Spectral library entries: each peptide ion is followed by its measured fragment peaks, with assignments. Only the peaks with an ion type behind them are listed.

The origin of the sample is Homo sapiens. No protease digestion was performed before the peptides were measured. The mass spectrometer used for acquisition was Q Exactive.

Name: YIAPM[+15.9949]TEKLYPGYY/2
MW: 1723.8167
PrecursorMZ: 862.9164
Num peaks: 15
136.08 31 imm Y
155.08 7 int PG
182.08 13 y1
245.10 10 int PM[+15.9949]
249.16 51 a2
277.16 46 b2
318.14 25 int YPG
345.14 22 y2
348.19 7 b3
475.19 9 int PM[+15.9949]TE
499.22 85 y4
724.84 10 y12(2+)
950.47 29 b8
1133.55 17 y9
1377.63 100 y11
Certainty: high, 99%

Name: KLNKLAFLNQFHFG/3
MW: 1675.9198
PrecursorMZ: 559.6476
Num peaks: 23
223.11 25 y2
242.19 10 b2
339.20 8 b3-NH3
356.23 11 b3
360.17 61 y3
413.19 10 int QFH
432.20 9 int FHF
467.30 7 b4-NH3
484.32 13 b4
507.24 32 y4
527.24 12 int NQFH
597.40 8 b5
618.26 9 y5-NH3
635.29 14 y5
668.45 11 b6
732.32 13 y6-NH3
749.33 100 y6
787.52 43 a7
815.51 25 b7
862.42 37 y7
1009.49 21 y8
1170.69 18 b10
1548.83 28 y13
Certainty: high, 99%

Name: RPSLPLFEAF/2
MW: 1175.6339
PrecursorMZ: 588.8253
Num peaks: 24
166.09 33 y1
201.09 2 int EA
211.14 1 int LP
237.12 20 y2
249.12 3 int FE-CO
254.16 1 b2
277.12 13 int FE
298.18 1 int PSL
348.15 4 y3-H2O
426.28 3 a4
454.28 11 b4
487.26 3 int PLFE
506.28 1 b9(2+)
551.33 8 b5
558.29 1 int PLFEA
636.42 9 a6
664.41 81 b6
783.49 13 a7
811.48 71 b7
912.53 30 a8
922.51 1 b8-H2O
940.52 100 b8
983.57 10 a9
1011.56 24 b9
Certainty: high, 99%

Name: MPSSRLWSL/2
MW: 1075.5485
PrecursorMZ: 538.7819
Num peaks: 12
132.10 8 y1
201.11 2 a2
219.13 14 y2
428.22 3 int PSSR
464.26 2 y8-H2O(2+)
672.35 4 b6
727.39 3 int PSSRLW
761.43 10 y6
830.44 9 a7
848.46 37 y7
858.43 8 b7
945.52 100 y8
Certainty: high, 99%

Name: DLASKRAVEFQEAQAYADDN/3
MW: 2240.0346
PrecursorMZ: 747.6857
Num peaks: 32
120.08 6 imm F
133.06 49 y1
136.08 32 imm Y
171.11 11 int AV
200.10 11 int AQ
201.12 17 a2
207.11 7 int AY-CO
229.12 12 b2
230.08 12 y2-H2O
231.06 19 y2-NH3
235.11 8 int AY
248.09 25 y2
258.11 5 int QE
300.16 9 b3
302.10 16 int ADD
350.14 11 int YAD
363.12 17 y3
434.15 13 y4
623.34 11 b11(2+)
778.90 9 b14-NH3(2+)
814.42 7 b15-NH3(2+)
841.49 13 b8
939.97 9 b17(2+)
970.53 13 b9
1245.64 10 b11
1374.71 28 b12
1445.74 40 b13
1573.80 67 b14
1644.84 100 b15
1807.90 30 b16
1993.95 32 b18
2108.97 30 b19
Certainty: high, 99%